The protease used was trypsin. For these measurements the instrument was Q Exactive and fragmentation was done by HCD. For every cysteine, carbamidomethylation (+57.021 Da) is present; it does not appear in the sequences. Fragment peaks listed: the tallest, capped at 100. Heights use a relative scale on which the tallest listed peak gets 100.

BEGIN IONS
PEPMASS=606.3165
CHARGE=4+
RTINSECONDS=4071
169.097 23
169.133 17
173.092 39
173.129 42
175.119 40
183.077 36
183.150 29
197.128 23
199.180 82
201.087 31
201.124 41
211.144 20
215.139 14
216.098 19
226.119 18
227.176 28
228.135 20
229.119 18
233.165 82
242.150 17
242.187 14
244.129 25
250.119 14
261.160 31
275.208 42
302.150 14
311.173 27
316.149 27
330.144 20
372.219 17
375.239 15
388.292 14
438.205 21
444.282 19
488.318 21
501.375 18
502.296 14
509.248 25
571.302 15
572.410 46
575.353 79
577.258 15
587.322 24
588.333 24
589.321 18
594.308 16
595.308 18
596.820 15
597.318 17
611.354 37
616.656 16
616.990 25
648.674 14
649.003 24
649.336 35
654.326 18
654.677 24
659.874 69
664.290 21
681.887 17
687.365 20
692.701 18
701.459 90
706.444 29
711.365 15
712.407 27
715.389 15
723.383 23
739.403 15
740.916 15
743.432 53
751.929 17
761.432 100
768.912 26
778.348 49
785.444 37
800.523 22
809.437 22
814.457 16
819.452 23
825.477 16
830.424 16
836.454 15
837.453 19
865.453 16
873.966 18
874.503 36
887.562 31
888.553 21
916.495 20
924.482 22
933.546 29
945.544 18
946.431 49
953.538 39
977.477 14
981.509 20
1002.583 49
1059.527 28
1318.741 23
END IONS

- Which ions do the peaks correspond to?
  - 275.208: y2 +KK
- 388.292: y3 +I
- 501.375: y4 +L
- 572.410: y5 +A
- 701.459: y6 +E
- 800.523: y7 +V
- 887.562: y8 +S
- 444.282: y8²⁺
- 1002.583: y9 +D
- 751.929: y14²⁺
- 809.437: y15²⁺ +D
- 873.966: y16²⁺ +E
- 924.482: y17²⁺ +T
- 616.656: y17³⁺
- 981.509: y18²⁺ +N
- 654.677: y18³⁺
- 201.087: b2 +EA
- 865.453: y16-NH3²⁺
- 183.077: b2-H2O
- 330.144: b3-H2O
- 173.092: a2
- 316.149: DSL internal
- 616.990: y17³⁺ iso1

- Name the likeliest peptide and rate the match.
    EAFLNTEDKGDSLDSVEALIKK, probability 99%

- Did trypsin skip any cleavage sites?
  Yes: after K9 and K21 (2 in all).

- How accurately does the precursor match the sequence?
  The expected m/z is 606.3142, making the error +3.9 ppm.

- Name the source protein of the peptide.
  Spectrin alpha chain, non-erythrocytic 1 (SPTAN1, Q13813, Homo sapiens), residues 1465 to 1486 (shared; other genes: 1).